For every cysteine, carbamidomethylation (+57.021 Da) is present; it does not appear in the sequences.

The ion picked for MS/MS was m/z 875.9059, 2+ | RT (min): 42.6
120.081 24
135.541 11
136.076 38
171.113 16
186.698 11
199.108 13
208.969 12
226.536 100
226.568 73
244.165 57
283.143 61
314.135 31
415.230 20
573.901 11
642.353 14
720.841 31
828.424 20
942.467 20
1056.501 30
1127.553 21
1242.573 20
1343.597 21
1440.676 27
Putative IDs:
1. FYPTDANNADNLGNPK	99%
Calculated monoisotopic mass: 1749.7958 Da | Error: +0.8 ppm | Cleavages seen: 9 of 15 | Neutral mass: 1749.797 Da
What each peak is:
283.143	a2
244.165	y2
136.076	immonium Y
720.841	y14^2
314.135	PTD internal
1056.501	y10
1440.676	y14
120.081	immonium F
1127.553	y11
942.467	y9
1242.573	y12
828.424	y8
415.230	y4
171.113	LG internal
642.353	y6
199.108	PT internal

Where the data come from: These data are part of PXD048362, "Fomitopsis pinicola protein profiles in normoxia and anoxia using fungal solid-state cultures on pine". In terms of species, the sample is from Fomitopsis pinicola. Proteins were digested with trypsin. The peptides were measured on Orbitrap Exploris 480.